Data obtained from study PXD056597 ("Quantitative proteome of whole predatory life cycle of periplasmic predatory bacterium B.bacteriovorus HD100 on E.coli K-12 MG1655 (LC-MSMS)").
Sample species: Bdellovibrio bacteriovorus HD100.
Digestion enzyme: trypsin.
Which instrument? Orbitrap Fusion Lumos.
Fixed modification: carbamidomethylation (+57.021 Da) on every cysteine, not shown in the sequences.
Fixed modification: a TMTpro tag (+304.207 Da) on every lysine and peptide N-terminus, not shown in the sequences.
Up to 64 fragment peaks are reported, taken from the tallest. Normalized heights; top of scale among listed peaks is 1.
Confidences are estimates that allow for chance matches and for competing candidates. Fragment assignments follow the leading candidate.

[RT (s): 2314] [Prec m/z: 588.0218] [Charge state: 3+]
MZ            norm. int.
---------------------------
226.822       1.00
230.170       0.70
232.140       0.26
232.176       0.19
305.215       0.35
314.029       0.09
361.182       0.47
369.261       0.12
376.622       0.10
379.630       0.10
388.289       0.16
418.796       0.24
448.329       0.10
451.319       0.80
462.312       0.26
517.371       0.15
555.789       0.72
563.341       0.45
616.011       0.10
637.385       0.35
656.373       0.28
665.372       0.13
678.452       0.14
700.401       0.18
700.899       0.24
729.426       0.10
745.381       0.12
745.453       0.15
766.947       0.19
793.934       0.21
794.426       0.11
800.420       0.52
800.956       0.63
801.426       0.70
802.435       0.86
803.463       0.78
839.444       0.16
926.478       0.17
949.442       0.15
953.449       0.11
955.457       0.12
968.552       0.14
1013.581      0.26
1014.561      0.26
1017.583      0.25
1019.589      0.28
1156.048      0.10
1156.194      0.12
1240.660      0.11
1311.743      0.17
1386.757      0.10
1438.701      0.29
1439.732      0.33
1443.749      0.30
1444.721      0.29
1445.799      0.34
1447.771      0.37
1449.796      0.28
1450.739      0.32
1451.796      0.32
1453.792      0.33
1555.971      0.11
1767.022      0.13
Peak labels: 451.319 = y1 +K, 637.385 = y3 +AD, 839.444 = y5 +SD, 926.478 = y6 +S, 369.261 = b1 2+ +K, 418.796 = b2 2+ +V, 462.312 = b3 2+ +S, 563.341 = b5 2+ +SD, 1311.743 = b7 +AD, 656.373 = b7 2+, 305.215 = intact tag
Best candidate: KVSSDADK
Confidence: near certain, 98%
Precursor mass error: -1.0 ppm | Matched intensity: 19% | Bonds covered: 5 of 7 | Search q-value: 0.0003 | Measured neutral mass: 1761.044 Da | Order not shown by the fragments: S4-D5, A6-D7